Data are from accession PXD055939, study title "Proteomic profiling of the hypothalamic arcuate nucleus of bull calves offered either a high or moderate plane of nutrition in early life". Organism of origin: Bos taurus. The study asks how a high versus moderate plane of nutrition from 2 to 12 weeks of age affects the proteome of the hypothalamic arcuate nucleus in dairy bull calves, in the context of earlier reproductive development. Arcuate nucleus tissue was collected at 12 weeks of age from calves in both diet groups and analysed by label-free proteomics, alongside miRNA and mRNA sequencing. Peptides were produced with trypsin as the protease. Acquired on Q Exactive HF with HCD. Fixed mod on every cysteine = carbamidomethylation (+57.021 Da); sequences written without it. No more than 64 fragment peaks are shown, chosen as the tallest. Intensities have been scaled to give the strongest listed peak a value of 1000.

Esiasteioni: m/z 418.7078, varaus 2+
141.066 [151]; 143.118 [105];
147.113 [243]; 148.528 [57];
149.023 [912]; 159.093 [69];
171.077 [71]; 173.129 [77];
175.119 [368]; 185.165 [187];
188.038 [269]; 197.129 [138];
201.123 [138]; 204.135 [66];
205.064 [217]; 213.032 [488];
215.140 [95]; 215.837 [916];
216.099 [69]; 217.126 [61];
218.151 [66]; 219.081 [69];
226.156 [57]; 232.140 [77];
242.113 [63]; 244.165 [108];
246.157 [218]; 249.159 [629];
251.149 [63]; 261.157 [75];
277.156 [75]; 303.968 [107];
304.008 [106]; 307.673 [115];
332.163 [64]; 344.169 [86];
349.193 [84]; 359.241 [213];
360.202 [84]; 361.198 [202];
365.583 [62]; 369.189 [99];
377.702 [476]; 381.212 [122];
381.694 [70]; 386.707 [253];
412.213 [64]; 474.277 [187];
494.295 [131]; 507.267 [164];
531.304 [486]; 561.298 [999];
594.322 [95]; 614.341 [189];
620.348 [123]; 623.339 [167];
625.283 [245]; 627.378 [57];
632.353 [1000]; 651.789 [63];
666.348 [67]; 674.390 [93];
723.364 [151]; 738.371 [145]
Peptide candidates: {"GM(ox)TGIWR": "firm, 99%"}
Monoisotopic mass: 835.4011 Da; Mass error: -0.0 ppm; Explained intensity: 27%; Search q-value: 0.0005; Measured neutral mass: 835.401 Da; Order not shown by the fragments: G1-M2
Interpreted peaks:
141.066 → b2-CH4SO+
159.093 → immonium W
175.119 → y1+
205.064 → b2+
242.113 → b3-CH4SO+
307.673 → y5-H2O++
344.169 → y2-NH3+
361.198 → y2+
386.707 → p-CH4SO++
474.277 → y3+
531.304 → y4+
614.341 → y5-H2O+
632.353 → y5+